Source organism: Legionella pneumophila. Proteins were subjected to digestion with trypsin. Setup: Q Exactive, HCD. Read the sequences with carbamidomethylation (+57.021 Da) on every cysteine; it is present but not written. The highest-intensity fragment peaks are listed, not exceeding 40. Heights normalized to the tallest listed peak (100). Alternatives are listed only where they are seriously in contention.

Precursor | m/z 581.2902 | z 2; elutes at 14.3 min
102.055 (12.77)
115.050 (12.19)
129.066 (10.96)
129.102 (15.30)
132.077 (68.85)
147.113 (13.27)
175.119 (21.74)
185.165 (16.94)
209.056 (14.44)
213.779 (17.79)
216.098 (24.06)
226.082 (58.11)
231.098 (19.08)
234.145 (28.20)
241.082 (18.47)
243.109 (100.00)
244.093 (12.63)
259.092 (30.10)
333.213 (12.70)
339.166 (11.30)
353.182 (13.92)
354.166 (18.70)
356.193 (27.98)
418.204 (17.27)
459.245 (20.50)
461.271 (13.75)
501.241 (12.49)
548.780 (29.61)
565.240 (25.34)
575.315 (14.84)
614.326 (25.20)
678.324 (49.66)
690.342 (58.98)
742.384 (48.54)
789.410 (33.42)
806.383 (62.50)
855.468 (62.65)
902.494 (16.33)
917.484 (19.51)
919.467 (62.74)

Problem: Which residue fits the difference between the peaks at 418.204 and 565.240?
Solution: The difference is 147.036, which corresponds to methionine (M) with oxidation, residue mass 147.035.

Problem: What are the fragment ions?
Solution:
m/z 102.06: immonium E
m/z 175.12: y1
m/z 226.08: b2-NH3
m/z 243.11: b2
m/z 339.17: b3-NH3
m/z 356.19: b3
m/z 418.20: y3
m/z 501.24: y4-CH4SO
m/z 565.24: y4
m/z 614.33: y5-CH4SO
m/z 678.32: y5
m/z 742.38: y6-CH4SO
m/z 806.38: y6
m/z 855.47: y7-CH4SO
m/z 919.47: y7

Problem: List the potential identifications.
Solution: NQLQLM[Oxidation]NER (prob. 99%)

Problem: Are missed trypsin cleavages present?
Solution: No, none.